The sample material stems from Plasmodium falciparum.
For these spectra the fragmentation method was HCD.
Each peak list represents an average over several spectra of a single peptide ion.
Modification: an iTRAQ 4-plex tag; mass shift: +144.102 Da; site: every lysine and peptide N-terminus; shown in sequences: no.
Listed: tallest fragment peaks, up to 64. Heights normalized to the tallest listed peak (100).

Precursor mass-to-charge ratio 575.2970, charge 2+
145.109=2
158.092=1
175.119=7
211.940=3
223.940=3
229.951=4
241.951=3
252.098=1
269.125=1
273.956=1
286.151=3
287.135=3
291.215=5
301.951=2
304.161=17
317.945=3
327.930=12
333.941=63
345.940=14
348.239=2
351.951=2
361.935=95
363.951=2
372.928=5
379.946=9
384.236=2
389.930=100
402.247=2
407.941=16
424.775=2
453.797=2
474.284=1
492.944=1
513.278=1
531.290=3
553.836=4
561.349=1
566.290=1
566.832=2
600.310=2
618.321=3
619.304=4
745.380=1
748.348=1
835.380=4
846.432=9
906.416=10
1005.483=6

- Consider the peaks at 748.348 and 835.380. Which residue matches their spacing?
  Here the gap is 87.032, a match for serine (S) with its residue mass of 87.032.

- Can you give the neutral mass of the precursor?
  1148.579 Da, found by subtracting 1.00728 from the m/z and multiplying the difference by 2.

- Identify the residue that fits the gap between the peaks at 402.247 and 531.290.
  Subtraction gives 129.043, which matches the residue mass of glutamate (E) (129.043).

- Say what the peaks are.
  175.119: y1 +R
304.161: y2 +E
619.304: y5 +SLD
748.348: y6 +E
835.380: y7 +S
906.416: y8 +A
402.247: b3 +VAS
531.290: b4 +E
618.321: b5 +S
846.432: b7 +LD
158.092: y1-NH3
286.151: y2-H2O
287.135: y2-NH3
384.236: b3-H2O
513.278: b4-H2O
600.310: b5-H2O
566.290: precursor-H2O(2+)
145.109: intact tag

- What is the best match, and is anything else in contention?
  VASESLDER - very high, 99%

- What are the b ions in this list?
  b3, b4, b5 and b7.

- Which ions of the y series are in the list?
  y1, y2, y5, y6, y7 and y8.